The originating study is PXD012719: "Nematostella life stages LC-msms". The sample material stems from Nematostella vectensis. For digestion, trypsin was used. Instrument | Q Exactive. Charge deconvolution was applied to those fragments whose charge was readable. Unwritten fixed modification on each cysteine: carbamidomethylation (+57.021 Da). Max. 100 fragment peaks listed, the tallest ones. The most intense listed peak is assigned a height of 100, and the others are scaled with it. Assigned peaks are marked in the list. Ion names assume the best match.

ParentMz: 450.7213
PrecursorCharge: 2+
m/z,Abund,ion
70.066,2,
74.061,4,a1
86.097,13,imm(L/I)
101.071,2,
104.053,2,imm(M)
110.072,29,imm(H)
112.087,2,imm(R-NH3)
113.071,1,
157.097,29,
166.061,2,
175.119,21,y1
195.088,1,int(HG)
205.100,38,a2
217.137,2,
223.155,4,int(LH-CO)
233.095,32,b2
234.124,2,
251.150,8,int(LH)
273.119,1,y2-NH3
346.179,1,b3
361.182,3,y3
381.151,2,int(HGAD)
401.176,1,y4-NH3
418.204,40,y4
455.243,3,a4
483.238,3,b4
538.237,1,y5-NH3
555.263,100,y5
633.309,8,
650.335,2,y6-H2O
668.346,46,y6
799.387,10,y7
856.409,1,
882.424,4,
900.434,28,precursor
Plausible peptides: {"TMLHGADR": "99%"}
Modifications: none | Monoisotopic mass: 899.4283 Da | Mass error: -0.3 ppm | Intensity explained: 88% | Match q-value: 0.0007 | Neutral mass: 899.428 Da | Cleavage: one end was not made by the enzyme | Residues the ladder does not order: A6-D7